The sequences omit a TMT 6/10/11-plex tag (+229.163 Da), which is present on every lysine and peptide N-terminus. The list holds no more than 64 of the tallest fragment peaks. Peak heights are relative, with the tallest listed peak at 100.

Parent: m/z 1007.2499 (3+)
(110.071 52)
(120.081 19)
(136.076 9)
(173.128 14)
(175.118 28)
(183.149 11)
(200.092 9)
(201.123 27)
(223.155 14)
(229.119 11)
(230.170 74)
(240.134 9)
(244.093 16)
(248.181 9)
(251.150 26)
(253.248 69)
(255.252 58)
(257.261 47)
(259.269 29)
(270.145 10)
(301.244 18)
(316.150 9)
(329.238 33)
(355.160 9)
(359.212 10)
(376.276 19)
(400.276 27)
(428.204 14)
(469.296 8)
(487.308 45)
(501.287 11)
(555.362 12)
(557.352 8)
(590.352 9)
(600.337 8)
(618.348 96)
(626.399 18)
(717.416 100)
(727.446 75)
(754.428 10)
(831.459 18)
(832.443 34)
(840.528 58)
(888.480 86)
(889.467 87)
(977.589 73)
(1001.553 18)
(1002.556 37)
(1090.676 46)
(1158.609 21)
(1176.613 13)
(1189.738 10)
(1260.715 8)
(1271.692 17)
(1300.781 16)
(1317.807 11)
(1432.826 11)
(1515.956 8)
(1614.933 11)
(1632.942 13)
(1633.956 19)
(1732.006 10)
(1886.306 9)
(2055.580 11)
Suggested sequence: VASMVNGLSSLVSLDQVLHLTAGPILR [99%]
Modified residues: only the fixed ones | Calculated mass: 3018.7103 Da | Mass error: +5.8 ppm | Matched intensity: 66% | Protein match: Stress-response A/B barrel domain-containing protein (KIW84_040625, A0A9D4X7K7) | Stretches of unproven order: L8-L11, S13-L14, G23-L26
Peak labels: 110.071 is imm H, 173.128 is internal LS-CO, 175.118 is y1+, 201.123 is internal LS, 223.155 is internal LH-CO, 229.119 is internal LD, 230.170 is intact tag, 244.093 is internal DQ, 251.150 is internal LH, 301.244 is a1+, 316.150 is internal SLD, 329.238 is b1+, 400.276 is b2+, 469.296 is b3-H2O+, 487.308 is b3+, 555.362 is y5+, 590.352 is a4+, 600.337 is b4-H2O+, 618.348 is b4+, 626.399 is y6+, 717.416 is b5+, 727.446 is y7+, 831.459 is b6+, 840.528 is y8+, 888.480 is b7+, 977.589 is y9+, 1090.676 is y10+, 1158.609 is b10-NH3+, 1189.738 is y11+, 1271.692 is b11-NH3+, 1300.781 is y12-NH3+, 1317.807 is y12+, 1432.826 is y13+, 1614.933 is y15-H2O+, 1632.942 is y15+, 1633.956 is y15+ iso1, 1732.006 is y16+

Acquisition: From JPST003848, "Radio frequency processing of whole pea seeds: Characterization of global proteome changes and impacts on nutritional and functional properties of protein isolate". The sample analysed here came from Lathyrus oleraceus subsp. oleraceus. Sample details: material: seed protein isolate. The protein sample was treated with trypsin for digestion. Measurements were performed with Q Exactive as the instrument.